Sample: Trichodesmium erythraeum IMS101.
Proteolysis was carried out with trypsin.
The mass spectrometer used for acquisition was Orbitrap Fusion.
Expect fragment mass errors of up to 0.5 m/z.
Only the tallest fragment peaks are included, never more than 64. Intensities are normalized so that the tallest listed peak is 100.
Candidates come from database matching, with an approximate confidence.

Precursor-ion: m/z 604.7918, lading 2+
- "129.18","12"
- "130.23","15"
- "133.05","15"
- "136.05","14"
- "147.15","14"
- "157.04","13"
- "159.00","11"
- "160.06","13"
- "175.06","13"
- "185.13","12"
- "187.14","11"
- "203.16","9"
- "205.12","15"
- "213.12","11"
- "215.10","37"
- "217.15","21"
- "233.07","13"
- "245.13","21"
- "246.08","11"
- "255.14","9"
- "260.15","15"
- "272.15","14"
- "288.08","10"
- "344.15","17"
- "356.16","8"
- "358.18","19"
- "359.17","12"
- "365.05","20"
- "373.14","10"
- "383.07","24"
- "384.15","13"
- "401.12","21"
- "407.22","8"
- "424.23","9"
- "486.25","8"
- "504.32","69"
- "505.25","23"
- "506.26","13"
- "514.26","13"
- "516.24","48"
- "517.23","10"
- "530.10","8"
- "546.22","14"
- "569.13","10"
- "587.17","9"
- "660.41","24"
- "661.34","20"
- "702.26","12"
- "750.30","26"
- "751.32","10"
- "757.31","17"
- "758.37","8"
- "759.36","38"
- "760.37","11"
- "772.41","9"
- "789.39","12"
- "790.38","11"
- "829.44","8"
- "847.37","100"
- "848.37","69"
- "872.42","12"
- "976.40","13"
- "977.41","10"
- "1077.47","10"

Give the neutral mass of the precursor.
First m/z − 1.00728, then × 2: 1207.569 Da.

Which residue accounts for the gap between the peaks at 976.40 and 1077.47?
With a residue mass of 101.05, threonine (T) matches the gap of 101.07.

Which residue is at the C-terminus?
Arginine [R].

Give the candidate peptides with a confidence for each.
MTEPFSPFPR - high, 99%

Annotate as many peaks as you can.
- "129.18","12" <unknown>
- "130.23","15" <unknown>
- "133.05","15" <unknown>
- "136.05","14" <unknown>
- "147.15","14" <unknown>
- "157.04","13" <y1-H2O>
- "159.00","11" <unknown>
- "160.06","13" <unknown>
- "175.06","13" <y1>
- "185.13","12" <unknown>
- "187.14","11" <unknown>
- "203.16","9" <unknown>
- "205.12","15" <a2>
- "213.12","11" <unknown>
- "215.10","37" <b2-H2O>
- "217.15","21" <unknown>
- "233.07","13" <b2>
- "245.13","21" <unknown>
- "246.08","11" <unknown>
- "255.14","9" <y2-NH3>
- "260.15","15" <unknown>
- "272.15","14" <y2>
- "288.08","10" <unknown>
- "344.15","17" <b3-H2O>
- "356.16","8" <unknown>
- "358.18","19" <unknown>
- "359.17","12" <unknown>
- "365.05","20" <unknown>
- "373.14","10" <unknown>
- "383.07","24" <unknown>
- "384.15","13" <unknown>
- "401.12","21" <y3-H2O>
- "407.22","8" <unknown>
- "424.23","9" <y7 2+>
- "486.25","8" <unknown>
- "504.32","69" <unknown>
- "505.25","23" <unknown>
- "506.26","13" <unknown>
- "514.26","13" <unknown>
- "516.24","48" <y4>
- "517.23","10" <y4 13C>
- "530.10","8" <unknown>
- "546.22","14" <unknown>
- "569.13","10" <unknown>
- "587.17","9" <unknown>
- "660.41","24" <unknown>
- "661.34","20" <unknown>
- "702.26","12" <unknown>
- "750.30","26" <y6>
- "751.32","10" <y6 13C>
- "757.31","17" <unknown>
- "758.37","8" <unknown>
- "759.36","38" <unknown>
- "760.37","11" <unknown>
- "772.41","9" <unknown>
- "789.39","12" <unknown>
- "790.38","11" <unknown>
- "829.44","8" <unknown>
- "847.37","100" <y7>
- "848.37","69" <y7 13C>
- "872.42","12" <unknown>
- "976.40","13" <y8>
- "977.41","10" <y8 13C>
- "1077.47","10" <y9>

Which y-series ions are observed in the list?
y1, y2, y4, y6, y7, y8 and y9.

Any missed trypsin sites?
Count: 0.

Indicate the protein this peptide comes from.
Extracellular solute-binding protein, family 5 (Tery_1920, Q113Z9), residues 171 to 180.